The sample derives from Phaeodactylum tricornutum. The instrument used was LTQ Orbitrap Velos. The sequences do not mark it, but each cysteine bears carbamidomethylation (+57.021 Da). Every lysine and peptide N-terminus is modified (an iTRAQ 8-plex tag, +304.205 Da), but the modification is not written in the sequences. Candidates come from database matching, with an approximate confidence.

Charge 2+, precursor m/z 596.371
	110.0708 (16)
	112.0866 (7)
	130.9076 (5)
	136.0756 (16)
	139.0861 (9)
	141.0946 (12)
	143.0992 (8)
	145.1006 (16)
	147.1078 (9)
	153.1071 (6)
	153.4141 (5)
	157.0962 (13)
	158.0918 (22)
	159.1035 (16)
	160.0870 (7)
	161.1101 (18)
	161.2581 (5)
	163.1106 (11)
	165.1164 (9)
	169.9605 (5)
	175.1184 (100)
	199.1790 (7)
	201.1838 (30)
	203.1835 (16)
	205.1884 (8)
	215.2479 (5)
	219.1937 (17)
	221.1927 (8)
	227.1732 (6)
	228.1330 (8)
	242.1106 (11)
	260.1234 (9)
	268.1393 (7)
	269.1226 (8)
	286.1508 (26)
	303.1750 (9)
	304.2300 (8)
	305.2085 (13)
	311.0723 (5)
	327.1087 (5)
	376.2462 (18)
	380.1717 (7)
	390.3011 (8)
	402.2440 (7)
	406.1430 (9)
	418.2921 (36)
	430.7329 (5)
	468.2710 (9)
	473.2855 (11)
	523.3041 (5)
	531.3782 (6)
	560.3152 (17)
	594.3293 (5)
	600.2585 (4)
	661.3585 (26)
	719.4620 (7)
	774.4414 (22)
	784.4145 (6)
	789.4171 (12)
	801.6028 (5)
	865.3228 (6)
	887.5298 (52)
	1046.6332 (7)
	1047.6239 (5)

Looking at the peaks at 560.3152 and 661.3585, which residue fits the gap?
Gap 101.0433: threonine (T), residue mass 101.0477.

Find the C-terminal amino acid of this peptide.
Residue: arginine (R).

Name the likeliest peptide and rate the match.
LITSAVQR
Confidence: 0.99

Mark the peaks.
y1 (175.1184), y2 (303.1750), y3 (402.2440), y4 (473.2855), y5 (560.3152), y6 (661.3585), y7 (774.4414), b1 (418.2921), b2 (531.3782), b4 (719.4620), y1-NH3 (158.0918), y2-NH3 (286.1508), a1 (390.3011), internal-TSA-H2O (242.1106), internal-TSA (260.1234), Imm-R-NH3 (112.0866), whole tag (305.2085)

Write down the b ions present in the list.
b1, b2 and b4.

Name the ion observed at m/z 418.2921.
The peak at m/z 418.2921 belongs to b1, i.e. the first residue (L), charge 1+.

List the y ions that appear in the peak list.
y1, y2, y3, y4, y5, y6 and y7.